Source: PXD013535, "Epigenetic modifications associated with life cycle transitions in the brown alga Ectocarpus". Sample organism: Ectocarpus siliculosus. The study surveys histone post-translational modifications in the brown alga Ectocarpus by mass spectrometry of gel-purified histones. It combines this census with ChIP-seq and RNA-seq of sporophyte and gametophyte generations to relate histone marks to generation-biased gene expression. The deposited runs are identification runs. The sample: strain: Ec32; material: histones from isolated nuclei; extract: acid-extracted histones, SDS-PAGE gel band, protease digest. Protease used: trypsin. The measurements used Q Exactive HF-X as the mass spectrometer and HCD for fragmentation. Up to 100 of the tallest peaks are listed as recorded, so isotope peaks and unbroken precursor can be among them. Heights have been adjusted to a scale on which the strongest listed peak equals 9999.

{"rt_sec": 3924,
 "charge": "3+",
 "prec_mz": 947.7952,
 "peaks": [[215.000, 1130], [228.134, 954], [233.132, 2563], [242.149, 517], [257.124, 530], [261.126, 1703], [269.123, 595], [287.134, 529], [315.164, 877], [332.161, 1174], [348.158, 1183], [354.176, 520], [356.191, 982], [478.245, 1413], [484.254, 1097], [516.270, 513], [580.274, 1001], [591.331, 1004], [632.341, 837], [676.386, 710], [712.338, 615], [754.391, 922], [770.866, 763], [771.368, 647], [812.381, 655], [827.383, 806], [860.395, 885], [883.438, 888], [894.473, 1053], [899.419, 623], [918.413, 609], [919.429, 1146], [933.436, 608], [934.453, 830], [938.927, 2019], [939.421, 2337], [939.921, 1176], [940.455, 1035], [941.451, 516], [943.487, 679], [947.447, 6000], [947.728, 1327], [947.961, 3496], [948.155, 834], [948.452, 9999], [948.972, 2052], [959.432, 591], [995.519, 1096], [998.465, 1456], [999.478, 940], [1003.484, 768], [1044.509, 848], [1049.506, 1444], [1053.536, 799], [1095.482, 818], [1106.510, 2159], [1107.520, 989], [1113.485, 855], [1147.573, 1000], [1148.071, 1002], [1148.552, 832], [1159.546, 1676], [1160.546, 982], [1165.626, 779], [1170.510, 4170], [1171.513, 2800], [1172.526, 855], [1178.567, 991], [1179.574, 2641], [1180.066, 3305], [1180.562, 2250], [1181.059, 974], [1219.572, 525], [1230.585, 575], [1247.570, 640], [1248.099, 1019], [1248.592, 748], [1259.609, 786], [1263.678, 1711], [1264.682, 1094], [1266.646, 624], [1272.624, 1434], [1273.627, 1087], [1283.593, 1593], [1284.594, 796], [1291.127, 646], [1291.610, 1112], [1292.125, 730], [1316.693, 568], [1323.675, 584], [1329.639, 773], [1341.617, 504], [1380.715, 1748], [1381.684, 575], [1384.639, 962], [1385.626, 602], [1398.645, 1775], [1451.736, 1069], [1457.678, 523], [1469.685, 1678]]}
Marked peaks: 1180.066: y20^2+ isotope | 1179.574: y20^2+ | 1180.562: y20^2+ 2nd isotope | 1263.678: y10 | 348.158: y5-NH3^2+ | 484.254: b5 | 1264.682: y10 isotope | 940.455: y7 | 1148.071: y20-CH4SO^2+ isotope | 1147.573: y20-CH4SO^2+ | 356.191: b4 | 1181.059: y20^2+ 3rd isotope | 228.134: b3 | 632.341: y10^2+ | 827.383: y6 | 1053.536: y8 | 712.338: y5 | 941.451: y7 isotope
Putative IDs:
  GGLQQPQQGPEEEAEPIILDDM[Oxidation]FRK (0.90)
Mods: oxidation on M22
Formula: C122H193N33O43S
Precursor error: -0.5 ppm
Share of listed intensity explained: 18%
Bond coverage: 8 of 24
Species: Ectocarpus siliculosus
Residues the ladder does not order: G1-L3, P6-E15, P16-I17, D21-K25